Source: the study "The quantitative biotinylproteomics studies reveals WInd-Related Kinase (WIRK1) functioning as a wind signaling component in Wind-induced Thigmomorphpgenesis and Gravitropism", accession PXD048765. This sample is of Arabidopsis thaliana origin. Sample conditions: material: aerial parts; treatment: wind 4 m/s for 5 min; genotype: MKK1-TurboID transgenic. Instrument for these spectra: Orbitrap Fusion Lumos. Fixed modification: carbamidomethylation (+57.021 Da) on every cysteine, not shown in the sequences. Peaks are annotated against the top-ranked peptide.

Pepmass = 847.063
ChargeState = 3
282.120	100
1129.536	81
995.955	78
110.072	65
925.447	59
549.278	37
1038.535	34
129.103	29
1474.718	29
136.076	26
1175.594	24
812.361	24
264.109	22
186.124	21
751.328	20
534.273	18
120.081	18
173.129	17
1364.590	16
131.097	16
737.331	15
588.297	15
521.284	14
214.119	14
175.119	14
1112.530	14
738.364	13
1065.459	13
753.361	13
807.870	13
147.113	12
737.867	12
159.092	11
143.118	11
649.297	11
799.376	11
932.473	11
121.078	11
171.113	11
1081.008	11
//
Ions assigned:
- y1, 175.12
- y4, 534.27
- y5, 649.30
- y6, 812.36
- y7, 925.45
- y8, 1038.54
- y9, 1175.59
- y9^2, 588.30
- y12, 1474.72
- y12^2, 737.87
- y17^2, 995.96
- y19^2, 1081.01
- y20^2, 1129.54
- y20^3, 753.36
- b3, 282.12
- b6, 549.28
- b11, 1065.46
- b14, 1364.59
- b15^2, 751.33
- b16^2, 807.87
- b3-H2O, 264.11
- a6, 521.28
- internal GL-CO, 143.12
- internal GL, 171.11
- imm. H, 110.07
- imm. Y, 136.08
- y12^2 isotope, 738.36
Ranking:
#1 SGHPGLPMGCAPMAHILYDEVMR | 99%
Molecular formula: C109H171N31O31S4
Calculated mass: 2538.1640 Da
Intensity explained: 80%
Species: Arabidopsis thaliana
Neutral mass: 2538.167 Da
Residues the ladder does not order: S1-H3, G5-L6, P7-A11, P12-A14, E20-M22